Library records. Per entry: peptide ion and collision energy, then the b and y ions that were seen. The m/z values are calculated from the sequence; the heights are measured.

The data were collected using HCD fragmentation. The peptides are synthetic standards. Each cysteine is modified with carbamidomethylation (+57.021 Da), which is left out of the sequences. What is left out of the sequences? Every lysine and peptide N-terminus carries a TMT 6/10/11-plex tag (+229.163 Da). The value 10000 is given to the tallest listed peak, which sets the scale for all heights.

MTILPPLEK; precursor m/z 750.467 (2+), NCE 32
361.211|1300 (b1)
376.276|1300 (y1)
406.758|700 (y5 2+)
462.258|1700 (b2)
505.318|500 (y2)
575.342|3799 (b3)
618.402|200 (y3)
688.427|7002 (b4)
715.455|1300 (y4)
785.479|200 (b5)
812.508|10000 (y5)
925.592|1700 (y6)
995.616|100 (b7)
1038.676|400 (y7)
1124.659|300 (b8)
1139.724|800 (y8)

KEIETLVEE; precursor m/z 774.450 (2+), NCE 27
148.060|100 (y1)
277.103|400 (y2)
376.171|300 (y3)
479.802|1100 (b4 2+)
530.326|2300 (b5 2+)
586.868|7998 (b6 2+)
636.402|10000 (b7 2+)
700.924|7202 (b8 2+)
716.471|100 (b2)
829.555|100 (b3)
958.597|300 (b4)
1059.645|300 (b5)
1172.729|500 (b6)
1271.797|400 (b7)

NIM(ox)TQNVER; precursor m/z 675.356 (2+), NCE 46
175.119|10000 (y1)
304.162|1000 (y2)
344.213|9600 (b1)
403.230|800 (y3)
457.297|4800 (b2)
517.273|800 (y4)
604.333|900 (b3)
645.331|4900 (y5)
705.380|300 (b4)
746.379|1801 (y6)
833.439|200 (b5)
947.482|100 (b6)

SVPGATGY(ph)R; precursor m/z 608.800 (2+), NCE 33
175.119|2400 (y1)
317.202|4600 (b1)
401.168|300 (y7 2+)
416.271|10000 (b2)
475.170|400 (y3)
570.345|700 (b4)
576.218|400 (y4)
641.382|1600 (b5)
647.255|400 (y5)
704.276|800 (y6)
742.430|1100 (b6)
799.451|800 (b7)
801.329|9902 (y7)
900.398|1300 (y8)
1042.481|1000 (b8)

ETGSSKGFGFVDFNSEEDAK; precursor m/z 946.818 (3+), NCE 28
359.213|1300 (b1)
376.276|3201 (y1)
447.313|7402 (y2)
460.260|700 (b2)
524.806|900 (b6 2+)
553.316|800 (b7 2+)
562.340|1100 (y3)
626.851|1200 (b8 2+)
655.361|800 (b9 2+)
691.382|1200 (y4)
728.895|2200 (b10 2+)
778.430|2200 (b11 2+)
820.425|1200 (y5)
835.943|10000 (b12 2+)
907.457|1700 (y6)
909.477|1700 (b13 2+)
966.499|2200 (b14 2+)
1010.015|700 (b15 2+)
1021.500|1300 (y7)
1074.554|1000 (y15 2+)
1139.057|600 (b17 2+)
1168.568|2600 (y8)
1196.571|3201 (b18 2+)
1240.621|500 (y19 2+)
1283.595|700 (y9)

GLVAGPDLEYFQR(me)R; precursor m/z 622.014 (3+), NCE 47
175.119|5400 (y1)
237.151|100 (y3 2+)
287.192|4800 (b1)
310.685|300 (y4 2+)
345.236|200 (y2)
392.217|1200 (y5 2+)
400.276|10000 (b2)
456.738|200 (y6 2+)
473.294|100 (y3)
499.344|8101 (b3)
513.280|1300 (y7 2+)
570.381|3999 (b4)
619.320|100 (y9 2+)
620.363|200 (y4)
627.403|3601 (b5)
683.349|200 (y11 2+)
783.426|200 (y5)
839.482|2200 (b7)
952.567|200 (b8)

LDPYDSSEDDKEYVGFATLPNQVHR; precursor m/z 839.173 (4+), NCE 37
175.119|1600 (y1)
312.178|600 (y2)
343.254|900 (b1)
375.704|1899 (y6 2+)
411.246|600 (y3)
458.281|5098 (b2)
518.288|100 (y9 2+)
539.305|500 (y4)
555.334|1000 (b3)
653.348|1000 (y5)
718.397|1000 (b4)
750.401|10000 (y6)
751.399|2900 (y13 2+)
833.424|2600 (b5)
862.425|900 (b11 2+)
863.485|1200 (y7)
920.456|700 (b6)
926.946|3899 (b12 2+)
964.532|1700 (y8)
1007.488|300 (b7)
1008.478|2700 (b13 2+)
1035.569|1200 (y9)
1058.012|1600 (b14 2+)
1086.523|2400 (b15 2+)
1160.057|800 (b16 2+)
1182.638|200 (y10)
1195.576|600 (b17 2+)
1239.659|1100 (y11)
1246.099|300 (b18 2+)
1366.585|400 (b10)

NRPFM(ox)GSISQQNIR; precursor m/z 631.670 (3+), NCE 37
175.119|8638 (y1)
250.661|2878 (b2 2+)
288.203|1364 (y2)
299.187|303 (b3 2+)
344.213|1061 (b1)
372.721|757 (b4 2+)
402.246|1364 (y3)
429.743|152 (y7 2+)
446.239|303 (b5 2+)
473.259|303 (y8 2+)
500.314|1061 (b2)
518.266|1061 (b7 2+)
530.305|2273 (y4)
574.808|1364 (b8 2+)
618.324|1515 (b9 2+)
658.363|3030 (y5)
682.353|1666 (b10 2+)
745.395|10000 (y6)
746.382|5605 (b11 2+)
803.404|1212 (b12 2+)
858.479|3333 (y7)
945.511|1666 (y8)
1002.533|4697 (y9)
1149.568|303 (y10)

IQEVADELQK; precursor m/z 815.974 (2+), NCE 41
343.254|7900 (b1)
376.276|5898 (y1)
471.313|6602 (b2)
504.334|3601 (y2)
600.355|10000 (b3)
617.418|2500 (y3)
699.424|3799 (b4)
746.461|2900 (y4)
770.461|1700 (b5)
861.488|1200 (y5)
885.488|6099 (b6)
932.525|1700 (y6)
1014.531|2900 (b7)
1031.593|700 (y7)
1127.615|800 (b8)
1160.636|400 (y8)
1255.673|400 (b9)
1288.695|400 (y9)

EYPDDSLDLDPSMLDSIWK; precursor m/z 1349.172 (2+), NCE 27
359.213|1600 (b1)
376.276|1700 (y1)
522.276|3201 (b2)
562.355|2400 (y2)
675.439|300 (y3)
734.356|2600 (b4)
762.471|4500 (y4)
849.383|5698 (b5)
877.498|600 (y5)
936.415|300 (b6)
1049.499|600 (b7)
1088.538|400 (y17 2+)
1164.526|2700 (b8)
1170.069|400 (y18 2+)
1277.610|700 (b9)
1305.707|10000 (y9)
1392.637|7798 (b10)
1420.734|800 (y10)
1533.818|1200 (y11)
1848.961|700 (y14)
1935.873|300 (b15)

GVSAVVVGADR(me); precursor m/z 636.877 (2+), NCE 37
189.135|10000 (y1)
287.192|2100 (b1)
304.162|200 (y2)
375.199|100 (y3)
386.260|1700 (b2)
432.220|500 (y4)
473.292|800 (b3)
531.289|400 (y5)
544.329|1700 (b4)
630.357|500 (y6)
643.398|2400 (b5)
729.425|100 (y7)
742.466|1200 (b6)
800.462|100 (y8)
841.534|300 (b7)
887.495|200 (y9)
898.556|100 (b8)

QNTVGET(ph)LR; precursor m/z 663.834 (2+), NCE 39
175.119|10000 (y1)
288.203|6899 (y2)
358.229|3799 (b1)
472.272|2400 (b2)
573.319|4500 (b3)
672.388|3999 (b4)
729.409|2700 (b5)
858.452|2200 (b6)